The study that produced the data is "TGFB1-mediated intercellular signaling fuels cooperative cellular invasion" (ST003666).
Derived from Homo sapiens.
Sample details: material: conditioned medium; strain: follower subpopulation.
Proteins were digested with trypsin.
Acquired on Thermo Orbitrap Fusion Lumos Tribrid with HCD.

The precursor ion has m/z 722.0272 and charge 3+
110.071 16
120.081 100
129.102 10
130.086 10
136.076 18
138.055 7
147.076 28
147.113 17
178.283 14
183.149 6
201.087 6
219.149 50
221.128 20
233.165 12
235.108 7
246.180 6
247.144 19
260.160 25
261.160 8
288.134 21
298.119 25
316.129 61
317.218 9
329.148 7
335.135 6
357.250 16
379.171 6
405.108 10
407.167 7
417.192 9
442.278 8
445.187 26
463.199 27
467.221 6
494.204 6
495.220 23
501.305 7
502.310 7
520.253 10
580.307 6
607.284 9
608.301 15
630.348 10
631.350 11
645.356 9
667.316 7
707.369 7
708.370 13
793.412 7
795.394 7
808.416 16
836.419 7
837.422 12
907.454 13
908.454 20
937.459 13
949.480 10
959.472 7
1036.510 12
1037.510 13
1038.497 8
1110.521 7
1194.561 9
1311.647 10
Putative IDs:
#1 VFSPDGHLFQVEYAQEAVK (confidence 90%)
Modifications: none
Formula: C100H146N24O30
Calculated monoisotopic mass: 2163.0637 Da
Precursor error: -1.8 ppm
Explained intensity: 39%
Peptide ends: one end was not made by the enzyme
Residues the ladder does not order: V1-F2, S3-L8, F9-V11, A14-E16
Fragment assignments:
110.071 → imm. H
120.081 → imm. F
129.102 → y(1)-H2O
130.086 → y(1)-NH3
136.076 → imm. Y
147.113 → y(1)
219.149 → a(2)
246.180 → y(2)
247.144 → b(2)
317.218 → y(3)
329.148 → int(AQE)
407.167 → int(PDGH)
520.253 → int(PDGHL)
645.356 → y(6)
667.316 → int(PDGHLF)
808.416 → y(7)
907.454 → y(16)-NH3^2
937.459 → y(8)
959.472 → y(17)^2
1110.521 → b(10)-H2O
1311.647 → y(11)